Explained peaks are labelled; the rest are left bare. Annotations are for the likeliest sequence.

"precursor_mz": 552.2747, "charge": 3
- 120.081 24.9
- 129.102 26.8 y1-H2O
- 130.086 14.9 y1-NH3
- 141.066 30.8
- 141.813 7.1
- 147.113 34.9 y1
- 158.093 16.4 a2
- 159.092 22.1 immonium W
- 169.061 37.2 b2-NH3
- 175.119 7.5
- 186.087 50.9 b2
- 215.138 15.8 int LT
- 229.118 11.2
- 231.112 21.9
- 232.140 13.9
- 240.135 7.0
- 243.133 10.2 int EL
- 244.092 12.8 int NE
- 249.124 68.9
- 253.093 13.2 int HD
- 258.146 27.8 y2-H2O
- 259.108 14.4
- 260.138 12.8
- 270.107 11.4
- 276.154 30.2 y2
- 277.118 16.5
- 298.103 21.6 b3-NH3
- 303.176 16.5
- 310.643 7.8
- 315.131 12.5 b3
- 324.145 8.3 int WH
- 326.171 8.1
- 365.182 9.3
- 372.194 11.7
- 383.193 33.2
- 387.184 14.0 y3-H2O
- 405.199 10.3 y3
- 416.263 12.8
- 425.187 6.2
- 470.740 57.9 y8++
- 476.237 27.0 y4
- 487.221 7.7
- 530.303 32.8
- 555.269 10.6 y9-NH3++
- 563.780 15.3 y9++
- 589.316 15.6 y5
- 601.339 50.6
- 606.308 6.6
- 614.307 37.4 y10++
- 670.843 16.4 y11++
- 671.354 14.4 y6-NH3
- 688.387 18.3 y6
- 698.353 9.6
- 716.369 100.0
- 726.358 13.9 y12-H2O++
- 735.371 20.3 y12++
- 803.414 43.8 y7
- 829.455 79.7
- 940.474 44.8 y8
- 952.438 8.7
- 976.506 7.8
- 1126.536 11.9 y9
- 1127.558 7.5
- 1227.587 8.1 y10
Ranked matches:
#1 ANELTWHDVLAEEK: 99%
Chemical formula: C73H111N19O25
Calculated mass: 1653.7999 Da
Precursor error: +1.5 ppm
Matched intensity: 53%
Backbone bonds with an ion: 12 of 13
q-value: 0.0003
Source protein: Uracil-DNA glycosylase (ung, Q8X444)
Location: 2-15
Protein's organism: Escherichia coli
Observed mass: 1653.802 Da
Residues whose order the peaks leave open: A1-N2

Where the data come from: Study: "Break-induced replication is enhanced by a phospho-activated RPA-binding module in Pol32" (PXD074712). Organisms in this study: Escherichia coli and Saccharomyces cerevisiae. The peptides result from digestion with trypsin. These are HCD spectra acquired on Orbitrap Exploris 480.